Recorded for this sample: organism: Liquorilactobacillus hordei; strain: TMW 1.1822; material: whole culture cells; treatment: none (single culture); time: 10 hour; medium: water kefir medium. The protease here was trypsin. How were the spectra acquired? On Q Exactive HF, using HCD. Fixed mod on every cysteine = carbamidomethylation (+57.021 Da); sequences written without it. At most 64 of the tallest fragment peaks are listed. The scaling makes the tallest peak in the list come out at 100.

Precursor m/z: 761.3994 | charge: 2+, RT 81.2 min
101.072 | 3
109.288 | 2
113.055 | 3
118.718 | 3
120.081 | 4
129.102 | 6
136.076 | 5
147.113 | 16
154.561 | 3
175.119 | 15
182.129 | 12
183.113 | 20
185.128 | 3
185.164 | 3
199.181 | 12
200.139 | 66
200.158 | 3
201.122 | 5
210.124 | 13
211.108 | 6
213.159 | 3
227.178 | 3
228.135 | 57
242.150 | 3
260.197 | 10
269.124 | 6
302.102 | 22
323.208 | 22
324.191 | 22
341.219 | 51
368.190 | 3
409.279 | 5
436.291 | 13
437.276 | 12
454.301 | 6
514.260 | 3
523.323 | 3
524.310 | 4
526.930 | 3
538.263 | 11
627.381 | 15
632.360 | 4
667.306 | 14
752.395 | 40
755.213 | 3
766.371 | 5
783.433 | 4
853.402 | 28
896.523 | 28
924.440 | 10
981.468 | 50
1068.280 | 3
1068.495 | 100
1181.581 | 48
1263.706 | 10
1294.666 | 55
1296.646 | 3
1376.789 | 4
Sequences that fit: {"QVLLSGASVESFER": "firm"}
PTMs: none
Formula: C66H108N18O23
Calculated monoisotopic mass: 1520.7835 Da
Precursor error: +0.5 ppm
Explained intensity: 79%
Cleavages seen: 10 of 13
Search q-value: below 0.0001
Protein match: ATP-dependent DNA helicase (BSQ49_01095, A0A3S6QM28)
Observed mass: 1520.784 Da
Order taken from the database: Q1-V2, S11-E13
Assigned peaks: 101.072 a1, 120.081 imm. F, 175.119 y1, 183.113 int(LS-H2O), 185.164 int(VL-CO), 199.181 int(LL-CO), 200.139 a2, 201.122 int(LS), 210.124 b2-H2O, 211.108 b2-NH3, 213.159 int(VL), 227.178 int(LL), 228.135 b2, 323.208 b3-H2O, 324.191 b3-NH3, 341.219 b3, 436.291 b4-H2O, 437.276 b4-NH3, 454.301 b4, 523.323 b5-H2O, 524.310 b5-NH3, 538.263 y4, 667.306 y5, 752.395 precursor-H2O++, 766.371 y6, 853.402 y7, 924.440 y8, 981.468 y9, 1068.495 y10, 1181.581 y11, 1294.666 y12